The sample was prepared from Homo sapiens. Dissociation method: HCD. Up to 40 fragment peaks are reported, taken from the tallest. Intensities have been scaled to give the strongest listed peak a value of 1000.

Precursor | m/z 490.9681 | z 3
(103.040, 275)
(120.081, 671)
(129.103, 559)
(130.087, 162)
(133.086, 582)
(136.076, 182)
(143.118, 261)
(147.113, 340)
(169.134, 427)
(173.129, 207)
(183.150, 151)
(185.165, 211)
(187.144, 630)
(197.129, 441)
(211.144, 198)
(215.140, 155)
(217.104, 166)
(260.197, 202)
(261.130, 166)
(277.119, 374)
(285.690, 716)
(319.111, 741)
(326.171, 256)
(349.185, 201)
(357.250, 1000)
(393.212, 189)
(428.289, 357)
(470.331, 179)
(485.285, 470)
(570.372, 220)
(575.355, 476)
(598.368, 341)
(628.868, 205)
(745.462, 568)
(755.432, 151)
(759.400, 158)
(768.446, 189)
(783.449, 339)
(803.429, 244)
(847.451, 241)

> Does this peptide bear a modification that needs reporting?
No, none.

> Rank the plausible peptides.
TLRNIQGLFAPLK
Estimated confidence: 0.99

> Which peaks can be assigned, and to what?
120.081 immonium F | 129.103 y1-H2O | 130.087 y1-NH3 | 147.113 y1 | 183.150 int. PL-CO | 187.144 a2 | 197.129 b2-H2O | 211.144 int. PL | 215.140 b2 | 260.197 y2 | 357.250 y3 | 428.289 y4 | 485.285 b4 | 570.372 a5 | 575.355 y5 | 598.368 b5 | 745.462 y7 | 783.449 b7